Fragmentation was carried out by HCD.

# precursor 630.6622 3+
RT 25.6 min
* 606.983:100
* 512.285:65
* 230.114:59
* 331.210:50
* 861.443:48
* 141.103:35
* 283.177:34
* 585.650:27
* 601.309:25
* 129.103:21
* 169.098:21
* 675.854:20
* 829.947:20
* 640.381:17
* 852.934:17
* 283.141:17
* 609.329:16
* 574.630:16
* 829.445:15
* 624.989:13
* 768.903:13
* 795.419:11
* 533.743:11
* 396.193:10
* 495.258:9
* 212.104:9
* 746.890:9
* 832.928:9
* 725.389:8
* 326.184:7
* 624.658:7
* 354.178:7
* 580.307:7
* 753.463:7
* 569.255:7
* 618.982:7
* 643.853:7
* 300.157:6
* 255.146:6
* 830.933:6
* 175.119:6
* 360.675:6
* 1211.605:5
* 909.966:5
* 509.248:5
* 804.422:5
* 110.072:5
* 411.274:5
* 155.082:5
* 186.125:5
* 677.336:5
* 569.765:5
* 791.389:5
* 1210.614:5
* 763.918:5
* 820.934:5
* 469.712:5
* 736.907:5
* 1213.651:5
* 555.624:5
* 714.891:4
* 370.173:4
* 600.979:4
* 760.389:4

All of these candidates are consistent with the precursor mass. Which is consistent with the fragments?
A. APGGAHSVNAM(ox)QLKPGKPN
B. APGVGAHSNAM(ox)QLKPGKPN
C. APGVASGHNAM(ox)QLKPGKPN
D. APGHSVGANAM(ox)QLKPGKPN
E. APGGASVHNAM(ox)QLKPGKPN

Chosen: E (APGGASVHNAM(ox)QLKPGKPN).

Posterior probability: 99%
Labelled peaks: 230.114 [y2], 512.285 [y5], 640.381 [y6], 753.463 [y7], 1213.651 [y11], 675.854 [y12(2+)], 725.389 [y13(2+)], 768.903 [y14(2+)], 804.422 [y15(2+)], 832.928 [y16(2+)], 555.624 [y16(3+)], 861.443 [y17(2+)], 574.630 [y17(3+)], 909.966 [y18(2+)], 606.983 [y18(3+)], 169.098 [b2], 283.141 [b4], 354.178 [b5], 677.336 [b8], 791.389 [b9], 396.193 [b9(2+)], 569.255 [b12(2+)], 830.933 [b17(2+)], 212.104 [y2-H2O], 495.258 [y5-NH3], 643.853 [y12-CH4SO(2+)], 736.907 [y14-CH4SO(2+)], 760.389 [y14-NH3(2+)], 795.419 [y15-H2O(2+)], 829.445 [y17-CH4SO(2+)], 852.934 [y17-NH3(2+)], 141.103 [a2], 255.146 [a4], 326.184 [a5], 609.329 [precursor-CH4SO(3+)], 624.658 [precursor-H2O(3+)], 624.989 [precursor-NH3(3+)], 155.082 [internal PG], 186.125 [internal GK], 283.177 [internal KPG], 370.173 [internal PGGAS], 411.274 [internal KPGK], 110.072 [immonium H], 829.947 [y17-CH4SO(2+) iso1]